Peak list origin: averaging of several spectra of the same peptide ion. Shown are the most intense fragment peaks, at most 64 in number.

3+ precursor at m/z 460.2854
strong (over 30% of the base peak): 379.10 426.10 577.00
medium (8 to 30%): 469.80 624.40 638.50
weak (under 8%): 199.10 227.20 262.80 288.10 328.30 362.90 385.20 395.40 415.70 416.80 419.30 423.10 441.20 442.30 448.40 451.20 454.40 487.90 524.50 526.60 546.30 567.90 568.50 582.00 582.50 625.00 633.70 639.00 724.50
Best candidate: LLTITLAEHVLR, 99%
Modifications: none | Chemical formula: C63H111N17O17 | Calculated monoisotopic mass: 1377.8344 Da | Intensity explained: 71% | Bonds covered: 4 of 11 | Species: Schizosaccharomyces pombe | Residues whose order the peaks leave open: T5-R12
Labelled peaks:
m/z 469.80: y8++
m/z 526.60: y9++ +I
m/z 577.00: y10++ +T
m/z 633.70: y11++ +L
m/z 227.20: b2 +LL
m/z 567.90: y10-H2O++
m/z 379.10: y10-H2O+++
m/z 624.40: y11-H2O++
m/z 487.90: b9-H2O++
m/z 199.10: a2
m/z 454.40: parent-H2O+++

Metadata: The sample derives from Schizosaccharomyces pombe. Fragmented by CID. Fragments were measured at unit resolution, so match them within 0.5 m/z.